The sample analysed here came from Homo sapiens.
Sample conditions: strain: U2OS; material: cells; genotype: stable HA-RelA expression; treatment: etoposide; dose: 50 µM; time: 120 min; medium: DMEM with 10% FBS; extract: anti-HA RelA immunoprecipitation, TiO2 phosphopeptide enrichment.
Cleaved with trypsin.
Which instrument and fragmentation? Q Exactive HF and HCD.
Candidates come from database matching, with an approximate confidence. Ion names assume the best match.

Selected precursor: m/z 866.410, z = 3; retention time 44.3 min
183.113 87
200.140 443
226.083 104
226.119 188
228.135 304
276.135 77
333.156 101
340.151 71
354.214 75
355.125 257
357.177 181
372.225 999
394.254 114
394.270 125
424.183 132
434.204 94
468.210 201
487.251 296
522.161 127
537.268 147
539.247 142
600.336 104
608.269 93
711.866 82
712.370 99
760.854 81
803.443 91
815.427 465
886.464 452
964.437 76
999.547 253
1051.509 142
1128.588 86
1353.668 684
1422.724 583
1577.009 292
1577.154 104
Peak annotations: a_2 (200.140); internal-PQ (226.119); b_2 (228.135); internal-FQ (276.135); internal-GFQ (333.156); b_3-NH3 (340.151); y_3-H2O (354.214); b_3 (357.177); y_3 (372.225); internal-TGFQ (434.204); y_4 (487.251); internal-PS[Phospho]QE (522.161); y_5 (600.336); y_13-H3PO4++ (711.866); y_13-H3PO4++ isotope (712.370); y_13++ (760.854); y_7 (815.427); y_8 (886.464); b_9 (964.437); y_9 (999.547); y_10 (1128.588); y_13-H3PO4 (1422.724)
Peptide call: NLESSTGFQIPS[Phospho]QELASQIDPQK, very high, 99%
Modifications: phosphorylation on S12
Molecular formula: C108H174N29O43P
Matched intensity: 66%
Cleavages seen: 11 of 22
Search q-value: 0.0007
Neutral mass: 2596.208 Da